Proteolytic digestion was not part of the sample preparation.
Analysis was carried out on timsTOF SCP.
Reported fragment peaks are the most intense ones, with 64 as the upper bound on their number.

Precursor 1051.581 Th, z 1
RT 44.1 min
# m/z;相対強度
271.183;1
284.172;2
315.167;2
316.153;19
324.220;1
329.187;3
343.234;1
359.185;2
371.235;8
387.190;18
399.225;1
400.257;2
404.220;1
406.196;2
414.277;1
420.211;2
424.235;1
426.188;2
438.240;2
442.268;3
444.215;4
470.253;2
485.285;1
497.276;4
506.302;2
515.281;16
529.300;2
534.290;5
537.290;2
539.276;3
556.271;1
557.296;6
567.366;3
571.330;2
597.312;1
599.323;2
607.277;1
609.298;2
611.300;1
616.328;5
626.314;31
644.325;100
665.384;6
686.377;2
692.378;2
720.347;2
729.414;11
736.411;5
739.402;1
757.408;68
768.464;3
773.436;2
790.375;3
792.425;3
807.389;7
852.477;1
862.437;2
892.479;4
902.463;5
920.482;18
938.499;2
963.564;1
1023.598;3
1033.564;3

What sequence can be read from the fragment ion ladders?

The uncharged mass of the precursor at m/z 1051.581 (1+) is 1050.574 Da.

The y-ion series, read from the C-terminus, with a start of 19.018 (water plus a proton):
y? 537.290: +518.272 = a gap (residues unknown)
y? 665.384: +128.094 = K
y? 736.411: +71.027 = A
Step from the last y ion to MH+: 315.17 = a gap (residues unknown)

For the b series, read from the N-terminus and start from a proton (1.007):
b? 316.153: +315.146 = a gap (residues unknown)
b? 387.190: +71.037 = A
b? 515.281: +128.091 = K
b? 644.325: +129.044 = E
b? 757.408: +113.083 = L/I
b? 920.482: +163.074 = Y
Taking water and the last b ion from MH+ leaves 113.09 = L/I

Sequence with mass gaps: [315.146]AKELYL. Leu and Ile weigh the same, so both are written L.

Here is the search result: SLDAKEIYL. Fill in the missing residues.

315.146 Da is SLD, whose residues add up to 315.143.
Calculated mass 1050.560 Da; observed 1050.574 Da.

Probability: 0.99
Peak assignments: 315.167 (internal DAK) | 316.153 (b3) | 329.187 (internal AKE) | 387.190 (b4) | 406.196 (internal EIY) | 442.268 (internal AKEI) | 444.215 (internal DAKE) | 497.276 (b5-H2O) | 515.281 (b5) | 534.290 (internal KEIY) | 537.290 (y4) | 616.328 (a6) | 626.314 (b6-H2O) | 644.325 (b6) | 665.384 (y5) | 729.414 (a7) | 736.411 (y6) | 739.402 (b7-H2O) | 757.408 (b7) | 892.479 (a8) | 902.463 (b8-H2O) | 920.482 (b8) | 1033.564 (prec-H2O)